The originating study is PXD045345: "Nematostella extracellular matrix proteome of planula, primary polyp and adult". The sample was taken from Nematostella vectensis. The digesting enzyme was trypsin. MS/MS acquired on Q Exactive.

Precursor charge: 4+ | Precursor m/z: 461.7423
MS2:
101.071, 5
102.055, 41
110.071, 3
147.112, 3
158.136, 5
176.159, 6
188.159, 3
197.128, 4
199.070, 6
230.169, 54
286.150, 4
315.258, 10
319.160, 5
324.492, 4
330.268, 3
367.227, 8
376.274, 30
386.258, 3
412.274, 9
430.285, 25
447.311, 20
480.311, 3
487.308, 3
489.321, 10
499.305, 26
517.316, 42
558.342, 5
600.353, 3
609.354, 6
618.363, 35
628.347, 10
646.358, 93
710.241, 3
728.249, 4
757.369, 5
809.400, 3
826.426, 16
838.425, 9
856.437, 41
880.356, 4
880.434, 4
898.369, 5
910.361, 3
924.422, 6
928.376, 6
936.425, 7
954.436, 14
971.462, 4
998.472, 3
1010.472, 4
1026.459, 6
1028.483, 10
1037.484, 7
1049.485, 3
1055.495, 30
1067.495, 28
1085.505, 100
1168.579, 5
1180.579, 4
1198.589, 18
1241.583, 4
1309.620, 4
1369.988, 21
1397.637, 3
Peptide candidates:
1. [TMT6plex]-ISSEIGGDVGSQAK[TMT6plex] with a calcium ion in place of two protons (+37.947 Da) (unlocalised) (fairly confident)
From protein: Adenylyl cyclase-associated protein (NEMVEDRAFT_v1g161560, A7RQH5)
Residues: 58-71
Organism: Nematostella vectensis
Peak labels:
* 1085.505 = y9
* 646.358 = b4
* 230.169 = tag ion
* 517.316 = b3
* 102.055 = imm(E)
* 618.363 = a4
* 376.274 = y1
* 1067.495 = y9-H2O
* 499.305 = b3-H2O
* 430.285 = b2
* 447.311 = y2
* 1198.589 = y10
* 954.436 = y7-NH3
* 489.321 = a3
* 628.347 = b4-H2O
* 315.258 = a1
* 1028.483 = y8
* 412.274 = b2-H2O
* 1026.459 = b8
* 558.342 = y3-NH3
* 101.071 = imm(Q)
* 1010.472 = y8-H2O
* 971.462 = y7
* 1309.620 = y11-H2O
* 1180.579 = y10-H2O
* 1397.637 = b12